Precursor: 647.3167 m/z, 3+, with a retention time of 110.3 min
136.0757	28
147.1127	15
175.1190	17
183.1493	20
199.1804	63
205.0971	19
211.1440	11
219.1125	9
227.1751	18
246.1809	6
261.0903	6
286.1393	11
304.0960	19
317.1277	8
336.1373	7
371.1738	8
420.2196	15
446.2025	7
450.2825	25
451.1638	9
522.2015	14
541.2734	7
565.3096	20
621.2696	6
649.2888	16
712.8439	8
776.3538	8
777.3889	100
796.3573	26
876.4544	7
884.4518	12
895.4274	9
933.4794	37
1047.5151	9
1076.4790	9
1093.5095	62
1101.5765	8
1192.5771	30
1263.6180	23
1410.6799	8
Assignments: y1 = 175.1190, a2 = 199.1804, FA internal = 219.1125, b2 = 227.1751, LDG internal = 286.1393, DGM internal = 304.0960, VC[+57.0215]G internal = 317.1277, GMF internal = 336.1373, y3 = 450.2825, DGMF internal = 451.1638, y4 = 565.3096, y6 = 777.3889, y7 = 876.4544, y8 = 933.4794, y9-NH3 = 1076.4790, y9 = 1093.5095, y10 = 1192.5771, y11 = 1263.6180, y12 = 1410.6799
Plausible peptides:
#1 ILDGMFAVC[+57.0215]GVPDDKFR 99%
PTMs: carbamidomethylation on C9
Monoisotopic mass: 1938.9332 Da
Precursor error: -2.5 ppm
Intensity explained: 65%
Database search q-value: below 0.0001
Protein: histidine--tRNA ligase (hars, A0A8C4DQP7)
Taxon: Dicentrarchus labrax
Observed mass: 1938.928 Da

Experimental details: The biological material was derived from Dicentrarchus labrax. European seabass juveniles were fed plant-based diets with four dietary methionine levels (0.77%, 1%, 1.36% and 1.66% w/w; 1% is the reference diet) for 85 days in triplicate tanks. Liver proteomes of three fish per tank (nine per diet) were compared by label-free shotgun proteomics to assess the hepatic response to methionine supplementation. The sample: material: liver; time: 85 days of feeding. The protease here was trypsin. The spectra were recorded on Q Exactive.